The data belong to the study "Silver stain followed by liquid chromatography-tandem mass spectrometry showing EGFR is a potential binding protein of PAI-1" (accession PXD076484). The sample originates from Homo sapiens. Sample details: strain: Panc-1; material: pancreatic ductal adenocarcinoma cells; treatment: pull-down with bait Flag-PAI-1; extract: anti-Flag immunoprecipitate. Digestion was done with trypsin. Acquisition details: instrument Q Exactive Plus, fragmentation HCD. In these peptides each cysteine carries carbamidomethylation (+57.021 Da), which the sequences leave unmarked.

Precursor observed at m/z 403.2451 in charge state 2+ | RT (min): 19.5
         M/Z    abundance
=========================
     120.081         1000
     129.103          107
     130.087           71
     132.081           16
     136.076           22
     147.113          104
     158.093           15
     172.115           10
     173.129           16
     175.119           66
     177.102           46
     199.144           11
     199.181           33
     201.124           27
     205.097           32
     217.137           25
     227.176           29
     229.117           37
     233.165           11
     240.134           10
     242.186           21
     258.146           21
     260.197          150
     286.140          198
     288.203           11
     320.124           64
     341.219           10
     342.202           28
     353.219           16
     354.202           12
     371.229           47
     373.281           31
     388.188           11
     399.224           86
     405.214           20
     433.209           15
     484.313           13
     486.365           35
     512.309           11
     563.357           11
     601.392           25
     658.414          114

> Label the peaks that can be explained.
{"Imm-F": 120.081, "y1-18": 129.103, "y1-17": 130.087, "y1": 147.113, "a2": 177.102, "int LI-28": 199.181, "int DL-28": 201.124, "b2": 205.097, "int LI": 227.176, "int DL": 229.117, "y2-18": 242.186, "y2": 260.197, "int GDL": 286.140, "b3": 320.124, "int DLI": 342.202, "y3": 373.281, "int GDLI": 399.224, "a4": 405.214, "b4": 433.209, "y4": 486.365, "y5": 601.392, "y6": 658.414}

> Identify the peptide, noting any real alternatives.
FGDLILK
Confidence: 0.99

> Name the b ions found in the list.
b2, b3 and b4.

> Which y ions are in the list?
y1, y2, y3, y4, y5 and y6.

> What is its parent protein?
Pre-mRNA-processing-splicing factor 8 (PRPF8, Q6P2Q9), residues 1902 to 1908 (not unique: other genes encoding it, 1).

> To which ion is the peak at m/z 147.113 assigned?
The ion at m/z 147.113 is y1, corresponding to the last residue (K), charge 1+.